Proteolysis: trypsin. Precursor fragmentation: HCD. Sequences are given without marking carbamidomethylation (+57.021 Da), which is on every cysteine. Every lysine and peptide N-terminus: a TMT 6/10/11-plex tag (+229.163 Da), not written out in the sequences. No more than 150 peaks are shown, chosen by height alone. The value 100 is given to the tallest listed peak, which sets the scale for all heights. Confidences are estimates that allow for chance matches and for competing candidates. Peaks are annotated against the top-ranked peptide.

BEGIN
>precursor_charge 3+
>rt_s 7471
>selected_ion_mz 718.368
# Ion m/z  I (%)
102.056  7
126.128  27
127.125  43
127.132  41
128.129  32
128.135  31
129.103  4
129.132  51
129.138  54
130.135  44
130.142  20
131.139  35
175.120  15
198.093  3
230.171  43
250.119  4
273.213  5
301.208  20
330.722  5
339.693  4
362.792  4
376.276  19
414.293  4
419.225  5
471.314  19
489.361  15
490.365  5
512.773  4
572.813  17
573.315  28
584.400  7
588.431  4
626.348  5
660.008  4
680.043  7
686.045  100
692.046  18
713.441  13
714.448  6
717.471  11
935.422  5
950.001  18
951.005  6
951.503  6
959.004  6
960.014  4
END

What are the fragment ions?
y1+ +R (175.120); y4++ +GKA (330.722); y8++ (572.813); b1+ +A (301.208); b2+ +L (414.293); b3+ +G (471.314); b4+ +L (584.400); b5+ +E (713.441); a1+ (273.213); E immonium (102.056); whole tag (230.171); tag reporter (126.128); tag reporter (127.125); tag reporter (127.132); tag reporter (128.129); tag reporter (128.135); tag reporter (129.132); tag reporter (129.138); tag reporter (130.135); tag reporter (130.142); tag reporter (131.139); b5+ M+1 (714.448)

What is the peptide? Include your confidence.
ALGLEES(ph)PEEEGKAR [0.99]

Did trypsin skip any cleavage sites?
missed=1; after K13.

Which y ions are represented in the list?
y1, y4 and y8.